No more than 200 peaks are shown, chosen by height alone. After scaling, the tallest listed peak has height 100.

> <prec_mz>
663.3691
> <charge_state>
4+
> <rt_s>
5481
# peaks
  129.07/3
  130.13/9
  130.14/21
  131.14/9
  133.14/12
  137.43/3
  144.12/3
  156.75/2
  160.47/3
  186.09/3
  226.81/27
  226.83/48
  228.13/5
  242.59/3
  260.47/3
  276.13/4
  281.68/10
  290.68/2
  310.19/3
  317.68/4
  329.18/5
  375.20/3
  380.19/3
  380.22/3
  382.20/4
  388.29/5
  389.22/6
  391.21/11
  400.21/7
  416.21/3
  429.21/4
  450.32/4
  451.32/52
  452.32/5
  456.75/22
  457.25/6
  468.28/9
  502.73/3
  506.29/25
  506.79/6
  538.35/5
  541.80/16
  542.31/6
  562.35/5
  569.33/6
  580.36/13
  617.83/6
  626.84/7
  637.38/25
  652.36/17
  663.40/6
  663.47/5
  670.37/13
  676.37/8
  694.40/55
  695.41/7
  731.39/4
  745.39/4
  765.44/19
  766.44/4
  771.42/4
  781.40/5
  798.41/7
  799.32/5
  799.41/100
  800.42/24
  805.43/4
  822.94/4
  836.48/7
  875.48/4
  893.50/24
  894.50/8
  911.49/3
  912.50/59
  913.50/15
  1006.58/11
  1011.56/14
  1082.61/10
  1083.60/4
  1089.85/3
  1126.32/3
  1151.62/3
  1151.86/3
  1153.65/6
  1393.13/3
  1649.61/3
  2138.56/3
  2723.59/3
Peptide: (tmtpro)-YTTEIVASTVQFLGAAGGEK(tmtpro) - confident, 99%
PTMs: a TMTpro tag on the N-terminus and a TMTpro tag on K20 | Chemical formula: C107[13C]14H194N24[15N]4O37 | Monoisotopic mass: 2649.4511 Da | Precursor error: -1.4 ppm | From protein: Single-stranded DNA-binding protein (ssb, Q6MMP4) | Position in protein: 94-113 | Species: Bdellovibrio bacteriovorus | Observed mass: 2649.447 Da
Fragment ions: 799.41 = b4, 912.50 = b5, 694.40 = y4, 451.32 = y1, 637.38 = y3, 800.42 = b4 iso1, 893.50 = y7, 130.14 = tag reporter, 765.44 = y5, 652.36 = b3-H2O, 913.50 = b5 iso1, 1011.56 = b6, 670.37 = b3, 580.36 = y2, 133.14 = tag reporter, 1006.58 = y8, 281.68 = y2-H2O^2, 1082.61 = b7, 468.28 = b1, 130.13 = tag reporter, 131.14 = tag reporter, 894.50 = y7 iso1, 695.41 = y4 iso1, 836.48 = y6, 389.22 = int(QFL), 569.33 = b2, 1153.65 = y9, 452.32 = y1 iso1, 781.40 = b4-H2O, 228.13 = int(VQ), 562.35 = y2-H2O, 329.18 = int(TVQ), 875.48 = y7-H2O, 771.42 = a4, 766.44 = y5 iso1, 1083.60 = b7 iso1, 276.13 = int(QF), 416.21 = int(STVQ), 1151.62 = b8-H2O, 186.09 = int(AGG), 375.20 = int(VQF), 310.19 = y3-H2O^2, 129.07 = int(GA), 290.68 = y2^2

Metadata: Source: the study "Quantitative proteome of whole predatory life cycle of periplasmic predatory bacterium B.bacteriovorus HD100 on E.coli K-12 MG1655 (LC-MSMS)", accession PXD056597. Derived from Bdellovibrio bacteriovorus HD100. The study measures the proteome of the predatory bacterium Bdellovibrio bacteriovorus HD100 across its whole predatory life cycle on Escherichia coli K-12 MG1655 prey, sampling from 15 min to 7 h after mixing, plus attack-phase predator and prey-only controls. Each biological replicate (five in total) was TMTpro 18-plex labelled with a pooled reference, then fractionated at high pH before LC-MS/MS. Sample conditions: strain: HD100 and K-12 MG1655; material: cell pellet; genotype: wild type; medium: Ca/HEPES buffer. Proteolytic enzyme: trypsin. These spectra were measured on Orbitrap Fusion Lumos.